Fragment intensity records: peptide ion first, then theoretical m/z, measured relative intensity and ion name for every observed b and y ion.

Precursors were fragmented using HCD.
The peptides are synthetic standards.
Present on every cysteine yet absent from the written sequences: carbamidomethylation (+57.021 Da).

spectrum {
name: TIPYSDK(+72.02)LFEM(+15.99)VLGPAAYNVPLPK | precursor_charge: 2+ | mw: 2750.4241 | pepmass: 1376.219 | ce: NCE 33
147.113: 9 (y(1)+)
215.139: 5 (b(2)+)
244.166: 98 (y(2)+)
357.250: 5 (y(3)+)
454.302: 100 (y(4)+)
553.371: 12 (y(5)+)
667.414: 13 (y(6)+)
830.477: 13 (y(7)+)
877.430: 6 (b(7)+)
901.514: 10 (y(8)+)
990.514: 3 (b(8)+)
1069.604: 23 (y(10)+)
1126.625: 61 (y(11)+)
1239.710: 30 (y(12)+)
1338.778: 8 (y(13)+)
1485.813: 3 (y(14)+)
1614.856: 5 (y(15)+)
1761.924: 6 (y(16)+)
}

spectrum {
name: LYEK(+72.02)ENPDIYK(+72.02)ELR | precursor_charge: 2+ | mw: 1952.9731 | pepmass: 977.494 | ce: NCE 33
175.119: 12 (y(1)+)
277.155: 18 (b(2)+)
288.203: 13 (y(2)+)
406.197: 7 (b(3)+)
417.246: 9 (y(3)+)
553.298: 3 (y(8)++)
606.313: 7 (b(4)+)
617.362: 11 (y(4)+)
735.356: 5 (b(5)+)
780.425: 25 (y(5)+)
849.399: 2 (b(6)+)
893.509: 29 (y(6)+)
1008.536: 9 (y(7)+)
1061.479: 1 (b(8)+)
1105.589: 100 (y(8)+)
1219.632: 47 (y(9)+)
1348.674: 40 (y(10)+)
1548.790: 14 (y(11)+)
1677.833: 8 (y(12)+)
}

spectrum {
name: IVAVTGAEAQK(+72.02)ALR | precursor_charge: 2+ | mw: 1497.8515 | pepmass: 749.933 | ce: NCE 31
175.119: 44 (y(1)+)
213.160: 100 (b(2)+)
284.197: 83 (b(3)+)
288.203: 3 (y(2)+)
359.240: 7 (y(3)+)
383.265: 13 (b(4)+)
444.251: 3 (y(7)++)
484.313: 3 (b(5)+)
541.334: 2 (b(6)+)
558.804: 11 (y(10)++)
559.356: 5 (y(4)+)
606.335: 6 (b(12)++)
687.415: 11 (y(5)+)
758.452: 15 (y(6)+)
887.495: 19 (y(7)+)
958.532: 11 (y(8)+)
1015.553: 60 (y(9)+)
1116.601: 66 (y(10)+)
1140.626: 2 (b(11)+)
1286.706: 40 (y(12)+)
}

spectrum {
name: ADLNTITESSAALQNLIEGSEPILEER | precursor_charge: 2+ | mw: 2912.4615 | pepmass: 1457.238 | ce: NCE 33
175.119: 41 (y(1)+)
300.155: 18 (b(3)+)
304.162: 30 (y(2)+)
433.204: 26 (y(3)+)
515.246: 26 (b(5)+)
546.288: 23 (y(4)+)
628.330: 13 (b(6)+)
756.425: 100 (y(6)+)
885.468: 19 (y(7)+)
1029.521: 68 (y(9)+)
1158.564: 77 (y(10)+)
1271.648: 44 (y(11)+)
1384.732: 22 (y(12)+)
1498.775: 20 (y(13)+)
1626.833: 18 (y(14)+)
1739.917: 17 (y(15)+)
}

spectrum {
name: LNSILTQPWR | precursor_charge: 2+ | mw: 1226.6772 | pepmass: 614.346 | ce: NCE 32
175.119: 44 (y(1)+)
228.134: 55 (b(2)+)
315.166: 52 (b(3)+)
428.250: 36 (b(4)+)
458.251: 46 (y(3)+)
541.334: 7 (b(5)+)
557.804: 6 (y(9)++)
586.310: 26 (y(4)+)
642.382: 3 (b(6)+)
687.357: 66 (y(5)+)
800.441: 100 (y(6)+)
867.493: 1 (b(8)+)
913.525: 29 (y(7)+)
1000.557: 49 (y(8)+)
1053.573: 1 (b(9)+)
1114.600: 11 (y(9)+)
}

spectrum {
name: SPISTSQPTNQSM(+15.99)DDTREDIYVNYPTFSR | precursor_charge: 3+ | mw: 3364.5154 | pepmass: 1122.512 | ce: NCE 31
175.119: 2 (y(1)+)
185.092: 40 (b(2)+)
262.151: 2 (y(2)+)
298.176: 23 (b(3)+)
304.164: 1 (y(5)++)
385.208: 15 (b(4)+)
442.717: 2 (y(7)++)
486.256: 11 (b(5)+)
492.251: 1 (y(8)++)
573.288: 9 (b(6)+)
607.320: 10 (y(5)+)
701.346: 24 (b(7)+)
752.359: 1 (y(12)++)
770.383: 5 (y(6)+)
830.410: 1 (y(13)++)
880.934: 26 (y(14)++)
884.426: 7 (y(7)+)
899.447: 1 (b(9)+)
938.447: 4 (y(15)++)
983.495: 5 (y(8)+)
995.961: 2 (y(16)++)
1013.490: 1 (b(10)+)
1053.948: 1 (b(19)++)
1069.478: 2 (y(17)++)
1110.490: 1 (b(20)++)
1112.994: 15 (y(18)++)
1146.558: 7 (y(9)+)
1192.021: 3 (b(21)++)
1228.580: 1 (b(12)+)
1234.045: 6 (y(20)++)
1259.642: 1 (y(10)+)
1284.569: 2 (y(21)++)
1333.095: 100 (y(22)++)
1374.669: 2 (y(11)+)
1380.109: 2 (b(24)++)
1397.125: 5 (y(23)++)
1440.641: 30 (y(24)++)
1490.643: 1 (b(14)+)
1491.165: 17 (y(25)++)
1534.681: 30 (y(26)++)
1591.223: 6 (y(27)++)
1605.670: 1 (b(15)+)
1659.812: 1 (y(13)+)
1760.860: 7 (y(14)+)
1862.818: 1 (b(17)+)
}

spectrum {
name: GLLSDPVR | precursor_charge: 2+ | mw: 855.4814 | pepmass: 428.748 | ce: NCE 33
171.113: 15 (b(2)+)
175.119: 100 (y(1)+)
274.187: 2 (y(2)+)
284.197: 3 (b(3)+)
287.153: 5 (y(5)++)
371.240: 100 (y(3)+)
486.256: 11 (b(5)+)
486.267: 11 (y(4)+)
573.299: 44 (y(5)+)
686.383: 29 (y(6)+)
}

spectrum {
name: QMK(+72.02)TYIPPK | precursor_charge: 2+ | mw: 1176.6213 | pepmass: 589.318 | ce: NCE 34
147.113: 8 (y(1)+)
244.166: 28 (y(2)+)
260.106: 1 (b(2)+)
341.218: 100 (y(3)+)
454.302: 4 (y(4)+)
459.768: 1 (y(7)++)
617.366: 2 (y(5)+)
718.413: 10 (y(6)+)
918.529: 4 (y(7)+)
}

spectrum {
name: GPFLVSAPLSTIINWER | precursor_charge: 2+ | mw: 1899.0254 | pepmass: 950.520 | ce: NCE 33
155.081: 21 (b(2)+)
175.119: 10 (y(1)+)
302.150: 40 (b(3)+)
304.162: 2 (y(2)+)
415.234: 13 (b(4)+)
490.241: 3 (y(3)+)
514.302: 4 (b(5)+)
601.334: 1 (b(6)+)
604.284: 5 (y(4)+)
614.838: 1 (y(10)++)
672.372: 2 (b(7)+)
717.368: 4 (y(5)+)
830.452: 3 (y(6)+)
931.500: 4 (y(7)+)
1018.532: 8 (y(8)+)
1131.616: 3 (y(9)+)
1183.672: 1 (b(12)+)
1228.668: 100 (y(10)+)
1299.706: 22 (y(11)+)
1386.738: 64 (y(12)+)
1485.806: 24 (y(13)+)
1598.890: 4 (y(14)+)
1745.958: 1 (y(15)+)
}

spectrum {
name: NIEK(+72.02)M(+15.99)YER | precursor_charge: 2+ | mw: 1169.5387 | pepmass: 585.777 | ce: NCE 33
175.119: 30 (y(1)+)
228.134: 26 (b(2)+)
304.162: 11 (y(2)+)
307.634: 1 (y(4)++)
357.177: 8 (b(3)+)
407.692: 3 (y(5)++)
467.225: 29 (y(3)+)
472.213: 1 (y(6)++)
528.755: 3 (y(7)++)
557.293: 2 (b(4)+)
614.260: 33 (y(4)+)
704.328: 2 (b(5)+)
814.376: 37 (y(5)+)
943.419: 100 (y(6)+)
1056.503: 2 (y(7)+)
}